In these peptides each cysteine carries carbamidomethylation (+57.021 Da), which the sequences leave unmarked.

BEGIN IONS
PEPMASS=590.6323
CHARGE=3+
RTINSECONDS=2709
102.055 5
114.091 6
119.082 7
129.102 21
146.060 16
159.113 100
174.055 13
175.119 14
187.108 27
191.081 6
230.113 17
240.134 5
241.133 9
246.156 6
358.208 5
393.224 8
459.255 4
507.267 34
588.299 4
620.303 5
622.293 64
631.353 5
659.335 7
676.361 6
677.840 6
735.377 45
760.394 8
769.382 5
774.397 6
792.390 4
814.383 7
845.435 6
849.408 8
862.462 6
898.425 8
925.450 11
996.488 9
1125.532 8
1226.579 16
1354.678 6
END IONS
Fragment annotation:
ion	m/z
y1 +R	175.119
y2 +A	246.156
y3 +F	393.224
y4 +N	507.267
y5 +D	622.293
y6 +L	735.377
y7 +W(+3.99)	925.450
y8 +A	996.488
y9 +E	1125.532
y10 +T	1226.579
y11 +K	1354.678
y11^2	677.840
y13^2 +TQ	792.390
b2 +SV	187.108
b7	774.397
b8 +A	845.435
a2	159.113
TQ internal	230.113
TQK internal	358.208
TQKT internal	459.255
immonium E	102.055
Candidate sequences:
1) SVTQKTEAW(+3.99)LDNFAR | high
Theoretical neutral mass: 1768.8744 Da; Error: +0.4 ppm; Share of listed intensity explained: 72%; Bond coverage: 12 of 14; Protein match: Dystrophin (DMD, P11532); Protein's organism: Homo sapiens; Precursor neutral mass: 1768.875 Da; Order not fixed by the main ion series: S1-V2, T3-Q4

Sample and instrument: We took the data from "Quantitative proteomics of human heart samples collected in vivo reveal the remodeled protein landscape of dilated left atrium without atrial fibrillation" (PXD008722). Species sampled: Homo sapiens. Proteins were cut into peptides with trypsin. Instrument and fragmentation method: Q Exactive, HCD.